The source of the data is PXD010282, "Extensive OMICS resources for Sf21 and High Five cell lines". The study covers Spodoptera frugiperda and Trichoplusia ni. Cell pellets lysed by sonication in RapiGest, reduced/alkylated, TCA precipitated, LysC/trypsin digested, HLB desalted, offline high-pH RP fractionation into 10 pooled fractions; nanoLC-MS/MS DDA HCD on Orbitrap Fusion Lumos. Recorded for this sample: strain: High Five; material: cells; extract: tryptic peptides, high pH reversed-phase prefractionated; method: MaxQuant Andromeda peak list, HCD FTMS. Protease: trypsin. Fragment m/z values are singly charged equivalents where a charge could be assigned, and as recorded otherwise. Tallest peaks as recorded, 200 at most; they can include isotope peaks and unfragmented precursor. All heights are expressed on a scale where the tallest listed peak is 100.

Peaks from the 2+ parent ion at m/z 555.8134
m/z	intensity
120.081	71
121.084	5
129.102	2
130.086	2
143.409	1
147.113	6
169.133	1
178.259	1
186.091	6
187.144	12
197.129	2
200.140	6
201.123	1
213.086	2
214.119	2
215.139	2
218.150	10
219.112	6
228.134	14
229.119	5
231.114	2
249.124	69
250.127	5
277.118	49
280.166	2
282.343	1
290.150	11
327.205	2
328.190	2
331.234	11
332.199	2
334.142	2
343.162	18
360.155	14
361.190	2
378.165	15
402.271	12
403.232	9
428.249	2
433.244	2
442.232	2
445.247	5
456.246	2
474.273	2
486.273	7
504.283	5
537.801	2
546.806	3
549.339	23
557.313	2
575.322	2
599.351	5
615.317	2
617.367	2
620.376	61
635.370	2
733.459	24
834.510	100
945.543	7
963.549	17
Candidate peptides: {"FETIAFALAK": "99%"}
Modified residues: none | Chemical formula: C54H83N11O14 | Error: +0.1 ppm | Share of listed intensity explained: 84% | Source protein: 60 kDa SS-A/Ro ribonucleoprotein homolog (LOC113494479, A0A7E5VK22) | Position in protein: 76-85 | Protein's organism: Trichoplusia ni | Observed mass: 1109.612 Da | Order not fixed by the main ion series: none
Interpreted peaks: 120.081 [F immonium]; 121.084 [F immonium M+1]; 129.102 [y1-H2O]; 130.086 [y1-NH3]; 147.113 [y1]; 187.144 [internal-TI-CO]; 197.129 [internal-TI-H2O]; 200.140 [y2-H2O]; 201.123 [y2-NH3]; 215.139 [internal-TI]; 218.150 [y2]; 219.112 [internal-AF]; 249.124 [a2]; 250.127 [a2 M+1]; 277.118 [b2]; 290.150 [internal-AFA]; 331.234 [y3]; 332.199 [internal-IAF]; 360.155 [b3-H2O]; 378.165 [b3]; 402.271 [y4]; 403.232 [internal-IAFA]; 433.244 [internal-TIAF]; 546.806 [precursor-H2O^2]; 549.339 [y5]; 620.376 [y6]; 733.459 [y7]; 834.510 [y8]; 945.543 [y9-H2O]; 963.549 [y9]